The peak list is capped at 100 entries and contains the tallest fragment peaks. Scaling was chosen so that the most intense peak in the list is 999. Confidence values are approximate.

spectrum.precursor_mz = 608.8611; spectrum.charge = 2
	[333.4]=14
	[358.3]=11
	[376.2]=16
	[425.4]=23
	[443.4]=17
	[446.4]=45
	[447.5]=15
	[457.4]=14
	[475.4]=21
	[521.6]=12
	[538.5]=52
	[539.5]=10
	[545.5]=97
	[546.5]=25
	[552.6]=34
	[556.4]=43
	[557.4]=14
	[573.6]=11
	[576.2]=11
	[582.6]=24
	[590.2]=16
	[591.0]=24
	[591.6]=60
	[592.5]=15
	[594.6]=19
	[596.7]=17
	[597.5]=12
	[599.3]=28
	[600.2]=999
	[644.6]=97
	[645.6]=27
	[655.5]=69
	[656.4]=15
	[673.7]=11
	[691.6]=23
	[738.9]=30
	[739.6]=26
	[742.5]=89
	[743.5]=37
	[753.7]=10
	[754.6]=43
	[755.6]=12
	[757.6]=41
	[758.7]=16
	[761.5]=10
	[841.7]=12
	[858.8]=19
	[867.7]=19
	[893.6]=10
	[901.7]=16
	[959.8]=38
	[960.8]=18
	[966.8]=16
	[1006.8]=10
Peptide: QETTLVVIVSK (confident)
Theoretical neutral mass: 1215.7075 Da | Precursor error: +0.2 ppm | Intensity explained: 68% | Backbone bonds with an ion: 5 of 10 | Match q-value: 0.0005 | Neutral mass: 1215.708 Da | Residues the ladder does not order: Q1-E2, I8-K11
Labelled peaks: 446.4: y4; 447.5: y4 isotope; 545.5: y5; 546.5: y5 isotope; 556.4: b5-NH3; 557.4: b5-NH3 isotope; 600.2: p-H2O²⁺; 644.6: y6; 645.6: y6 isotope; 655.5: b6-NH3; 656.4: b6-NH3 isotope; 739.6: y7-H2O; 754.6: b7-NH3; 755.6: b7-NH3 isotope; 757.6: y7; 758.7: y7 isotope; 959.8: y9; 960.8: y9 isotope

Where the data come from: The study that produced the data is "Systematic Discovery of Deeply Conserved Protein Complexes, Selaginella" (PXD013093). Sample origin: Selaginella moellendorffii. Sample conditions: run type: fraction series; material: green tissue; extract: native protein extract, size exclusion chromatography; fraction: SEC fraction 23. Cleavage enzyme: trypsin. Data acquired on Orbitrap Fusion Lumos. MS2 resolution: low (0.5 m/z tolerance).